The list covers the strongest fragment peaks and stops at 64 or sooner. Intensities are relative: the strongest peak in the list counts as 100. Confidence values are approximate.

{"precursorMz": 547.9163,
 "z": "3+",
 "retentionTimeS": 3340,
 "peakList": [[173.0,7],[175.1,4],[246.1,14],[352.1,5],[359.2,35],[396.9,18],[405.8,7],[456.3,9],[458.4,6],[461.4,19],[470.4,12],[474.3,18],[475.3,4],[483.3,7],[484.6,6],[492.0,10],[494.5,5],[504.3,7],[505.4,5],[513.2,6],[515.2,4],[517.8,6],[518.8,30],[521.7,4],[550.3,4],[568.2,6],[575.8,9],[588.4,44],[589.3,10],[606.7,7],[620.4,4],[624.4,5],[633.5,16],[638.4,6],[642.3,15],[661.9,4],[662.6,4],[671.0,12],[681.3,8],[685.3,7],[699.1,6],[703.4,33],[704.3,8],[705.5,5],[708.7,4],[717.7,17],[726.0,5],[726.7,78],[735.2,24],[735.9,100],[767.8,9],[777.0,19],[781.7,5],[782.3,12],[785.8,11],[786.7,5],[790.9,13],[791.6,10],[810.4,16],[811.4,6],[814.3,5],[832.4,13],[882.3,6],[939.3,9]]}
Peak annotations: 175.1 is y1; 246.1 is y2; 359.2 is y3; 474.3 is y4; 588.4 is y6; 703.4 is y7; 352.1 is y7^2+; 832.4 is y8; 671.0 is y12^2+; 735.2 is y13^2+; 785.8 is y14^2+; 568.2 is b5; 681.3 is b6; 810.4 is b7; 405.8 is b7^2+; 939.3 is b8; 470.4 is b8^2+; 642.3 is b12^2+; 456.3 is y4-H2O; 777.0 is y14-H2O^2+; 550.3 is b5-H2O; 396.9 is b7-H2O^2+; 461.4 is b8-H2O^2+; 518.8 is b9-H2O^2+; 575.8 is b11-H2O^2+; 633.5 is b12-H2O^2+; 475.3 is y4 iso1; 589.3 is y6 iso1; 704.3 is y7 iso1; 811.4 is b7 iso1
Top candidate: ATEEHLEEDGGDIAR, 0.99
Elemental formula: C66H104N20O29; Share of listed intensity explained: 53%; Bond coverage: 12 of 14; Protein: L-gulonolactone oxidase (CFC21_098234, A0A9R1LWK5); Residues whose order the peaks leave open: E4-H5

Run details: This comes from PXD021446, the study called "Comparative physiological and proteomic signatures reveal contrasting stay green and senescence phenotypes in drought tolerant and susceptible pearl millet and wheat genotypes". The study covers Triticum aestivum and [Pennisetum] glaucum subsp. monodii. Experimental condition: extract: total protein, SDS-PAGE pre-fractionated, in-gel tryptic digest. Proteins were subjected to digestion with trypsin. Precursors were fragmented using CID; instrument: LTQ Orbitrap Elite. Fragment tolerance: 0.5 m/z.